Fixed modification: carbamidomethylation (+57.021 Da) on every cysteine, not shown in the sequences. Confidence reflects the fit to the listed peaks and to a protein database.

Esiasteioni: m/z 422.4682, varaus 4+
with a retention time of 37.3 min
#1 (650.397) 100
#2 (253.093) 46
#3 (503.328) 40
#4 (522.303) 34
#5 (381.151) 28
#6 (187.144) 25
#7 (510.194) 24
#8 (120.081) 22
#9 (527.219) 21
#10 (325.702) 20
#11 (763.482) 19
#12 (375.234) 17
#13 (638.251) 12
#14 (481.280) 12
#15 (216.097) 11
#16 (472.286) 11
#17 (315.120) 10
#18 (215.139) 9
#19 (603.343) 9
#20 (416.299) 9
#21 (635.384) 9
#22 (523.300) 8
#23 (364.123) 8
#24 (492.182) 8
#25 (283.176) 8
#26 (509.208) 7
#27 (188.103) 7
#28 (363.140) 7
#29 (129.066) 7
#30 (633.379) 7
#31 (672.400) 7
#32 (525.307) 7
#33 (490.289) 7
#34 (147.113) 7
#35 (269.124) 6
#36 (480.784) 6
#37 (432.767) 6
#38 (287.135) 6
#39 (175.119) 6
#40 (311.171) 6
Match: DHQEQANTIFSLRK (prob. 0.99)
Chemical formula: C72H115N23O24; Calculated monoisotopic mass: 1685.8485 Da; Mass error: -2.9 ppm; Intensity explained: 72%; Bond coverage: 10 of 13; Source protein: Caspase recruitment domain-containing protein 9 (CARD9, Q9H257); Location: 293-306; Protein's organism: Homo sapiens; Order taken from the database: D1-H2, A6-N7, L12-R13
Explained peaks: y5 (650.397), b2 (253.093), y4 (503.328), b3 (381.151), internal-TI-CO (187.144), b4 (510.194), F immonium (120.081), y5++ (325.702), y6 (763.482), b5 (638.251), y8-NH3++ (481.280), internal-NT (216.097), internal-TI (215.139), y3 (416.299), b3-NH3 (364.123), b4-H2O (492.182), internal-NT-CO (188.103), b3-H2O (363.140), y9++ (525.307), y1 (147.113), internal-ANT-H2O (269.124), y8-H2O++ (480.784), y7++ (432.767), internal-ANT (287.135)

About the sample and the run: The sample material stems from Homo sapiens. enzyme=trypsin. Frag. method: HCD.